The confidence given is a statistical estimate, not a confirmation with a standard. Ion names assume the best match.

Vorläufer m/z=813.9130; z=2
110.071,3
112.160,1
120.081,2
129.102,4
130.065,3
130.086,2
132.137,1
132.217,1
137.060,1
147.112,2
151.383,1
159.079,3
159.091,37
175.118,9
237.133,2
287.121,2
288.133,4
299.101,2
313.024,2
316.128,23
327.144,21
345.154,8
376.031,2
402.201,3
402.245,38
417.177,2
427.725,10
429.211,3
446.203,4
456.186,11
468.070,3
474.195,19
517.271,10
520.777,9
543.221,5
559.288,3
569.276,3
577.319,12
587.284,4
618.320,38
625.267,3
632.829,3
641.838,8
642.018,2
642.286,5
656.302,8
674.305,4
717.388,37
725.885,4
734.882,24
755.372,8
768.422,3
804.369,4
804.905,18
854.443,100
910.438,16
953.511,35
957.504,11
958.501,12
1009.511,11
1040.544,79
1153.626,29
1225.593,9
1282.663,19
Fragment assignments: 175.118 is y1, 402.245 is y3, 517.271 is y4, 618.320 is y5, 717.388 is y6, 854.443 is y7, 427.725 is y7++, 953.511 is y8, 1040.544 is y9, 520.777 is y9++, 1153.626 is y10, 577.319 is y10++, 1282.663 is y11, 641.838 is y11++, 734.882 is y12++, 159.079 is b2, 345.154 is b3, 474.195 is b4, 587.284 is b5, 674.305 is b6, 910.438 is b8, 1009.511 is b9, 1225.593 is b11, 632.829 is y11-H2O++, 327.144 is b3-H2O, 456.186 is b4-H2O, 569.276 is b5-H2O, 656.302 is b6-H2O, 755.372 is b7-H2O, 446.203 is a4, 559.288 is a5, 804.905 is precursor-H2O++, 237.133 is VH internal, 288.133 is TW internal, 316.128 is WE internal, 417.177 is TWE internal, 429.211 is WEL internal, 110.071 is Imm-H, 159.091 is Imm-W
Rank 1: GTWELSVHVTDLNR
Confidence: 99%
Competing matches: n/a
Elemental formula: C71H111N21O23
Error: -2.9 ppm
Matched intensity: 90%
Backbone bonds with an ion: 11 of 13
Taxon: Homo sapiens
Measured neutral mass: 1625.811 Da
Stretches of unproven order: G1-T2, L12-N13

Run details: The sample derives from Homo sapiens. The fragmentation method was HCD.